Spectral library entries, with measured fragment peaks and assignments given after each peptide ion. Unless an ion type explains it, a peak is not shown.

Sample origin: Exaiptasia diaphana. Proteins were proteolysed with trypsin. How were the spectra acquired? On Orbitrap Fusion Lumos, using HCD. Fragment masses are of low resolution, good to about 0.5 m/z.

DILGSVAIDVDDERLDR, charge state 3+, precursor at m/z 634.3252
157.11 7 y1-H2O
175.16 18 y1
201.15 73 a2
229.10 29 b2
342.27 6 b3
344.89 10 y5(2+)
399.28 9 b4
509.25 13 y8(2+)
559.37 6 y4
566.79 7 y9(2+)
607.45 10 b12(2+)
623.20 10 y10(2+)
659.09 32 y11(2+)
688.45 10 y5
708.58 18 y12(2+)
752.13 27 y13(2+)
780.71 100 y14(2+)
803.44 7 y6
837.17 78 y15(2+)
Confidence in the match: secure

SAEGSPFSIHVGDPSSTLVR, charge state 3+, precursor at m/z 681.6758
120.15 51 immonium F
131.15 66 a2
159.12 73 b2
175.11 30 y1
274.21 22 y2
387.30 21 y3
432.23 17 b5
584.33 27 y11(2+)
585.29 30 b12(2+)
684.56 26 y13(2+)
759.49 100 y7
760.44 47 y7 M+1
806.67 57 y15(2+)
850.28 25 y16(2+)
874.54 18 y8
878.59 33 y17(2+)
931.55 63 y9
932.57 25 y9 M+1
1030.58 28 y10
1031.60 18 y10 M+1
1167.68 39 y11
1168.65 23 y11 M+1
Confidence in the match: secure

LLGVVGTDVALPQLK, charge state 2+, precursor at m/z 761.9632
129.13 41 y1-H2O
147.15 14 y1
199.23 39 a2
227.20 36 b2
242.18 11 y2-H2O
243.19 14 y2-NH3
256.16 13 a3
260.23 11 y2
284.19 54 b3
355.27 41 a4
371.22 11 y3-NH3
383.27 21 b4
454.39 10 a5
485.39 100 y4
486.36 28 y4 M+1
598.46 20 y5
669.50 19 y6
670.40 8 y6 M+1
755.43 9 b8
768.43 15 y7
883.48 19 y8
984.60 12 y9
1041.64 63 y10
1042.68 28 y10 M+1
1140.66 45 y11
1141.69 22 y11 M+1
1296.79 13 y13
1297.75 10 y13 M+1
Confidence in the match: secure

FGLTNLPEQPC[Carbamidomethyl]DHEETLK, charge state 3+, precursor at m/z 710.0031
120.10 60 immonium F
147.14 38 y1
205.14 25 b2
242.18 20 y2-H2O
318.16 17 b3
419.25 38 b4
619.45 34 y5
646.47 19 b6
693.45 53 y11(2+)
742.09 100 y12(2+)
756.47 22 y6
798.60 21 y13(2+)
875.44 18 b15-H2O(2+)
1128.56 86 y9
1129.53 52 y9 M+1
Confidence in the match: secure